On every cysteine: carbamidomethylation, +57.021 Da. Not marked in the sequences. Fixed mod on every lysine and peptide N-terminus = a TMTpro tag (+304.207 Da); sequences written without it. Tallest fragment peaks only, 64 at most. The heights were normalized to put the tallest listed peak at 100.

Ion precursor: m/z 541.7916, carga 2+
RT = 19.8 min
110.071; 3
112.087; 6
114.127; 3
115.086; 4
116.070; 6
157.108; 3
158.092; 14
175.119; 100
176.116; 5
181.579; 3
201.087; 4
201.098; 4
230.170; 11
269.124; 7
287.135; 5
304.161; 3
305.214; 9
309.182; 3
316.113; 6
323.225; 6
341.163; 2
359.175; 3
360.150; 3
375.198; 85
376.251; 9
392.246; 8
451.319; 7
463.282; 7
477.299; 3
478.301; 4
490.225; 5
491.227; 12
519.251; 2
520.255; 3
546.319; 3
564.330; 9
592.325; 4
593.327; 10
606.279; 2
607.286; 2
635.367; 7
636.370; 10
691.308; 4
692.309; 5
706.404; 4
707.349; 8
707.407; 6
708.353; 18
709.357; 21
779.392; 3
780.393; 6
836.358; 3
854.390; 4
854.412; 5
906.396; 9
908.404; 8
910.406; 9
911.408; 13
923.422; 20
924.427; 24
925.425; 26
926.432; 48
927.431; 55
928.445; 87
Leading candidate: ATSAASDR
Conf.: confident
Next best: none in contention
PTMs: only the fixed ones
Formula: C37[13C]7H76N12[15N]2O17
Mass error: -0.2 ppm
From protein: ARL14 effector protein (Arl14ep, Q8BIX3)
Residues: 177-184
Organism: Mus musculus
Measured neutral mass: 1081.569 Da
Annotation: 175.119 is y1 | 519.251 is y5 | 606.279 is y6 | 376.251 is b1 | 477.299 is b2 | 564.330 is b3 | 635.367 is b4 | 706.404 is b5 | 157.108 is y1-18 | 158.092 is y1-17 | 360.150 is y3-17 | 546.319 is b3-18 | 112.087 is immonium R-17 | 305.214 is whole tag
Apparently also in the isolation window: SAEDAER/2 at m/z 541.28, with 304.161 is y2 | 375.198 is y3 | 463.282 is b2 | 490.225 is y4 | 592.325 is b3 | 707.349 is b4

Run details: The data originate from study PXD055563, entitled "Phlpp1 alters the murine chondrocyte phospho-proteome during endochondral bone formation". The material is from Mus musculus. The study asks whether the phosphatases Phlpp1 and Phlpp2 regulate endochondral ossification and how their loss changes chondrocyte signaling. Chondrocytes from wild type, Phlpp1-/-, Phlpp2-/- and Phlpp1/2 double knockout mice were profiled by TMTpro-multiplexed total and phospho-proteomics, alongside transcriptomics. Recorded for this sample: material: chondrocytes; extract: total protein (unenriched); fraction: 03. Digest: trypsin. Run on Orbitrap Fusion Lumos.